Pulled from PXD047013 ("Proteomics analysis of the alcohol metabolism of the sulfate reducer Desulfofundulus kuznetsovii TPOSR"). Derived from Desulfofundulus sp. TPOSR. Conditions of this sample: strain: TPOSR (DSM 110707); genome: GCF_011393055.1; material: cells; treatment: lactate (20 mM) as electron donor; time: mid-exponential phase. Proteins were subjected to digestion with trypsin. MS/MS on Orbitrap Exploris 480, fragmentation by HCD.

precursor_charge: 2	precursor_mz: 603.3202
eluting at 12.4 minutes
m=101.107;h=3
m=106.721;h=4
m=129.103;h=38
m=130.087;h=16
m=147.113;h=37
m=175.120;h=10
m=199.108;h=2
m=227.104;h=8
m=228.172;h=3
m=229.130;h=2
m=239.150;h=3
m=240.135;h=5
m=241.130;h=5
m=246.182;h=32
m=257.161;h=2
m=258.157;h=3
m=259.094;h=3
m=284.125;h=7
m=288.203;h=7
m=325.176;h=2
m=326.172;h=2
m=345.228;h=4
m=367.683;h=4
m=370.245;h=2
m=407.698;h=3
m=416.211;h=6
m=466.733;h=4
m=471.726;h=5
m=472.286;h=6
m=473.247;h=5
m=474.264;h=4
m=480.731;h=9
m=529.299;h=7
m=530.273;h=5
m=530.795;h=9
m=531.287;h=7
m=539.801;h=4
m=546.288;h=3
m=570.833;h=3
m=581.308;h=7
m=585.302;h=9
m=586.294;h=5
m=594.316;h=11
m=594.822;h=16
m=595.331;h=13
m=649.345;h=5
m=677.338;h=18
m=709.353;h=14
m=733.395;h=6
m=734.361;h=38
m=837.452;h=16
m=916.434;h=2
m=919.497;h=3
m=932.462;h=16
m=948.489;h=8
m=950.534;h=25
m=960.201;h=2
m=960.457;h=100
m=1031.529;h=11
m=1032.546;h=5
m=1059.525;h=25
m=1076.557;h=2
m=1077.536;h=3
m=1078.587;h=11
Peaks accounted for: 101.11 [Imm-K], 129.10 [y1-H2O], 130.09 [y1-NH3], 147.11 [y1], 199.11 [internal PE-CO], 227.10 [internal PE], 228.17 [y2-H2O], 241.13 [b2-NH3], 246.18 [y2], 258.16 [b2], 284.13 [internal GPE], 326.17 [internal PEV], 367.68 [b7++], 407.70 [b8-NH3++], 416.21 [b8++], 471.73 [b9-H2O++], 473.25 [b4], 480.73 [b9++], 529.30 [y5], 530.27 [b5], 594.32 [precursor-H2O++], 594.82 [precursor-H2O++ iso1], 649.35 [a6], 677.34 [b6], 733.40 [y7], 734.36 [b7], 932.46 [a9], 948.49 [y9], 960.46 [b9], 1031.53 [a10], 1059.53 [b10]
Top candidate: TRSQGFGPEVK
P(correct): 99%
Modified residues: none; Monoisotopic mass: 1204.6200 Da; Share of listed intensity explained: 69%; Cleavages seen: 8 of 10; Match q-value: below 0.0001